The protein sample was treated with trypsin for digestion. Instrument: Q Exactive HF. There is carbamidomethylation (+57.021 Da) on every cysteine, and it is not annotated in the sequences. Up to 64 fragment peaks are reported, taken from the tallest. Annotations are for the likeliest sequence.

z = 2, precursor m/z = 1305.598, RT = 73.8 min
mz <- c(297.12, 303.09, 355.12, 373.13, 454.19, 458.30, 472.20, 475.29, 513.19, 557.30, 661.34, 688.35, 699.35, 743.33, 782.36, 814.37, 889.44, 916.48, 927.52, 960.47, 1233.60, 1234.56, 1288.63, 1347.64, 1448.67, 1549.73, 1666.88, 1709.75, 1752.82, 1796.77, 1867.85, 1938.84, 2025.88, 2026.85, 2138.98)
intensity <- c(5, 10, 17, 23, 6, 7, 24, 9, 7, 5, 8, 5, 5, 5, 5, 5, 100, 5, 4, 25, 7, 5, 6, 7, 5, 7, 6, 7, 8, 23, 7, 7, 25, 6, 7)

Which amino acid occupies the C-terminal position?
Residue: lysine (K).

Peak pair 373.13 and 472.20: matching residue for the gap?
A residue mass of 99.07, that of valine (V), matches the observed gap of 99.07.

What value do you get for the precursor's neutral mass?
It comes to 2609.181 Da, via (m/z − 1.00728) × 2.

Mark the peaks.
475.29 y(4); 661.34 y(6) +AD; 889.44 y(8) +PM; 960.47 y(9) +A; 1233.60 y(11) +CL; 1347.64 y(12) +N; 1448.67 y(13) +T; 1549.73 y(14) +T; 1709.75 y(15) +C; 1796.77 y(16) +S; 1867.85 y(17) +A; 1938.84 y(18) +A; 2025.88 y(19) +S; 2138.98 y(20) +I; 373.13 b(3) +EDQ; 472.20 b(4) +V; 814.37 b(8); 355.12 b(3)-H2O; 454.19 b(4)-H2O

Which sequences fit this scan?
EDQVISAASCTTNCLAPMADTLNK
Assignment confidence: 99%
Next best: none